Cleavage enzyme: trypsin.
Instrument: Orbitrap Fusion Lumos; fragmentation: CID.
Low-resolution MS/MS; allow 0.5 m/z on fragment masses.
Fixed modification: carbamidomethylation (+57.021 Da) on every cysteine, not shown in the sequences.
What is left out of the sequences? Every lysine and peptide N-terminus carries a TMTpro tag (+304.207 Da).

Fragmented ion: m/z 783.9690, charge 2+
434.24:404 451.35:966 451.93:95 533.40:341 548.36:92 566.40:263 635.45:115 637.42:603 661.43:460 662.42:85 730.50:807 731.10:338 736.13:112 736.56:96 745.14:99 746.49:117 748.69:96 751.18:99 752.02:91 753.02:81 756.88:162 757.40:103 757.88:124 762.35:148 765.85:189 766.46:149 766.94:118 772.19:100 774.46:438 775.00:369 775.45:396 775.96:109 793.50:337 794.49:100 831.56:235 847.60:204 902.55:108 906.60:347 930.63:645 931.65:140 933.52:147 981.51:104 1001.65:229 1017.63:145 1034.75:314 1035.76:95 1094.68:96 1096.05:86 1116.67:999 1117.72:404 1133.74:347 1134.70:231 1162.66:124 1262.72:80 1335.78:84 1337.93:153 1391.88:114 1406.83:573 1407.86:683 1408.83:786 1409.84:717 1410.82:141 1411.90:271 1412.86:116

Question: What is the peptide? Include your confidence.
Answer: EVQLGVADK
Confidence: near certain

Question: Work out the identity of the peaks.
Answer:
- b1+, 434.24
- y1+, 451.35
- b2+, 533.40
- y2-H2O+, 548.36
- y2+, 566.40
- y3+, 637.42
- b3+, 661.43
- b3+ isotope, 662.42
- y4+, 736.56
- a4+, 746.49
- b4-NH3+, 757.40
- b4+, 774.46
- precursor-H2O++, 775.00
- y5+, 793.50
- y5+ isotope, 794.49
- b5+, 831.56
- y6+, 906.60
- b6+, 930.63
- b6+ isotope, 931.65
- b7+, 1001.65
- y7-NH3+, 1017.63
- y7+, 1034.75
- y7+ isotope, 1035.76
- b8+, 1116.67
- b8+ isotope, 1117.72
- y8+, 1133.74
- y8+ isotope, 1134.70